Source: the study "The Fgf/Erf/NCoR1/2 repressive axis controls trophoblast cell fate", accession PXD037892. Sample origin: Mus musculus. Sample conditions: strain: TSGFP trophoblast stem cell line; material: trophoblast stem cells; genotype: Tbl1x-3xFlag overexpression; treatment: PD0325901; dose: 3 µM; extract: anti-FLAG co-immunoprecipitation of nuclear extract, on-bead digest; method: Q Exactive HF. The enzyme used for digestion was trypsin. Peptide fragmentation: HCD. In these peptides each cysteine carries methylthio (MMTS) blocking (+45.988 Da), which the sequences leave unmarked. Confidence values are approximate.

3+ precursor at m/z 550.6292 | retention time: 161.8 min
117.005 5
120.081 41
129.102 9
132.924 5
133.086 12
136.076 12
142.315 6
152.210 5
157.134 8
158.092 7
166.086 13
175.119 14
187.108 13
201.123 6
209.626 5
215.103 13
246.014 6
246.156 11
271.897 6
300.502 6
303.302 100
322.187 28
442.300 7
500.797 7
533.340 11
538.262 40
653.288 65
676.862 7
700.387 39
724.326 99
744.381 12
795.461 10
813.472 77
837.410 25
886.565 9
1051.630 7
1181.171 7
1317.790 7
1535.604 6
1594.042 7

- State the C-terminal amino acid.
  Arginine, symbol R.

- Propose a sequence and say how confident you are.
  KTIVEELLADSEFR (0.99)

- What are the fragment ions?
  175.119 -> y1 | 322.187 -> y2 | 538.262 -> y4 | 653.288 -> y5 | 724.326 -> y6 | 837.410 -> y7 | 442.300 -> b4 | 700.387 -> b6 | 813.472 -> b7 | 158.092 -> y1-17 | 795.461 -> b7-18 | 120.081 -> immonium F

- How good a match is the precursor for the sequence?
  The m/z calculates to 550.6297, so the error is -0.9 ppm.

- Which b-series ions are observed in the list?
  b4, b6 and b7.

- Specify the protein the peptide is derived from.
  Deoxynucleotidyltransferase terminal-interacting protein 2 (Dnttip2, Q8R2M2), residues 714 to 727.